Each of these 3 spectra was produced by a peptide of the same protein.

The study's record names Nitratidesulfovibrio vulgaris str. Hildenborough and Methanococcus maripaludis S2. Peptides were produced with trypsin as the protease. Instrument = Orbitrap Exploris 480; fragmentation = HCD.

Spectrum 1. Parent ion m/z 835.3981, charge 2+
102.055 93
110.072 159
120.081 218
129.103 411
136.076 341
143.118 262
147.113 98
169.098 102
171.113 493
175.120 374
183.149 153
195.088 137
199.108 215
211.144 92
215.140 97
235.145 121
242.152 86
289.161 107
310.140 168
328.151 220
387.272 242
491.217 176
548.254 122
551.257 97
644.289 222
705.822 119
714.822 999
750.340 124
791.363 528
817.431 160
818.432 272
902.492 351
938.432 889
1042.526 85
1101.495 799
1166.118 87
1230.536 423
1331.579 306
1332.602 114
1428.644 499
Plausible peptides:
1. GLAPTEYFFHAM[+15.9949]GGR | 99%
Identified fragments:
102.055 93 immonium E
110.072 159 immonium H
120.081 218 immonium F
129.103 411 unknown
136.076 341 immonium Y
143.118 262 a2
147.113 98 unknown
169.098 102 int. AP
171.113 493 b2
175.120 374 y1
183.149 153 unknown
195.088 137 unknown
199.108 215 int. PT
211.144 92 unknown
215.140 97 unknown
235.145 121 unknown
242.152 86 b3
289.161 107 y3
310.140 168 int. PTE-H2O
328.151 220 int. PTE
387.272 242 unknown
491.217 176 int. PTEY
548.254 122 unknown
551.257 97 y9 2+
644.289 222 y6
705.822 119 y12-H2O 2+
714.822 999 y12 2+
750.340 124 y13 2+
791.363 528 y7
817.431 160 unknown
818.432 272 unknown
902.492 351 unknown
938.432 889 y8
1042.526 85 unknown
1101.495 799 y9
1166.118 87 unknown
1230.536 423 y10
1331.579 306 y11
1332.602 114 unknown
1428.644 499 y12

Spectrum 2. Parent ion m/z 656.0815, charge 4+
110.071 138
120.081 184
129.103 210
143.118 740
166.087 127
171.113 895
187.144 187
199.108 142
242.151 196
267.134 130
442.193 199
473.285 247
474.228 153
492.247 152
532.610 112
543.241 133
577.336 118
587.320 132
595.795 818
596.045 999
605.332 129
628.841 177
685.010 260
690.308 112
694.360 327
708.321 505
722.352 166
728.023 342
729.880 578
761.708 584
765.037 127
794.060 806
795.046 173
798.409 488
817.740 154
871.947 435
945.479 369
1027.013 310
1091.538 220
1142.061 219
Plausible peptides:
1. GLAPTEYFFHAMGGREGLVDQAVR | 99%
Identified fragments:
110.071 138 immonium H
120.081 184 immonium F
129.103 210 unknown
143.118 740 a2
166.087 127 unknown
171.113 895 b2
187.144 187 unknown
199.108 142 int. PT
242.151 196 b3
267.134 130 unknown
442.193 199 unknown
473.285 247 y4
474.228 153 unknown
492.247 152 unknown
532.610 112 y15 3+
543.241 133 unknown
577.336 118 unknown
587.320 132 unknown
595.795 818 y21 4+
596.045 999 y21 4+ iso1
605.332 129 unknown
628.841 177 y12 2+
685.010 260 y18 3+
690.308 112 unknown
694.360 327 y13 2+
708.321 505 unknown
722.352 166 unknown
728.023 342 y19 3+
729.880 578 y14 2+
761.708 584 y20 3+
765.037 127 unknown
794.060 806 y21 3+
795.046 173 unknown
798.409 488 y15 2+
817.740 154 y22 3+
871.947 435 y16 2+
945.479 369 y17 2+
1027.013 310 y18 2+
1091.538 220 y19 2+
1142.061 219 y20 2+

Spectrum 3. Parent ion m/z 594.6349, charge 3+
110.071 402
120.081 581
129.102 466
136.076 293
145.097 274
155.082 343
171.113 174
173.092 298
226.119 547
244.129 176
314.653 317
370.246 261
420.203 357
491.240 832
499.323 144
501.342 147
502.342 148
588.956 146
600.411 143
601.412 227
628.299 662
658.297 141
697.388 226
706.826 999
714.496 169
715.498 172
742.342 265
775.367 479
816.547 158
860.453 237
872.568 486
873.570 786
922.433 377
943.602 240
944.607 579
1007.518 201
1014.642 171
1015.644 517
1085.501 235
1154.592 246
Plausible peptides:
1. KGLAPTEYFFHAMGGR | 99%
Identified fragments:
110.071 402 immonium H
120.081 581 immonium F
129.102 466 unknown
136.076 293 immonium Y
145.097 274 unknown
155.082 343 unknown
171.113 174 int. GL
173.092 298 unknown
226.119 547 unknown
244.129 176 unknown
314.653 317 y6 2+
370.246 261 b4
420.203 357 y4
491.240 832 y5
499.323 144 unknown
501.342 147 unknown
502.342 148 unknown
588.956 146 parent-NH3 3+
600.411 143 unknown
601.412 227 unknown
628.299 662 y6
658.297 141 y11 2+
697.388 226 b7
706.826 999 y12 2+
714.496 169 unknown
715.498 172 unknown
742.342 265 y13 2+
775.367 479 y7
816.547 158 unknown
860.453 237 b8
872.568 486 unknown
873.570 786 unknown
922.433 377 y8
943.602 240 unknown
944.607 579 unknown
1007.518 201 b9
1014.642 171 unknown
1015.644 517 unknown
1085.501 235 y9
1154.592 246 b10

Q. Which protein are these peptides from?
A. DNA-directed RNA polymerase subunit Rpo1N (rpoA1, Q6LXI8, Methanococcus maripaludis).

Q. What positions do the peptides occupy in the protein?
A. KGLAPTEYFFHAMGGR (796-811), GLAPTEYFFHAMGGR (797-811), GLAPTEYFFHAMGGREGLVDQAVR (797-820).

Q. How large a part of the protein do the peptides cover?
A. 3% of the protein: 25 of 889 residues.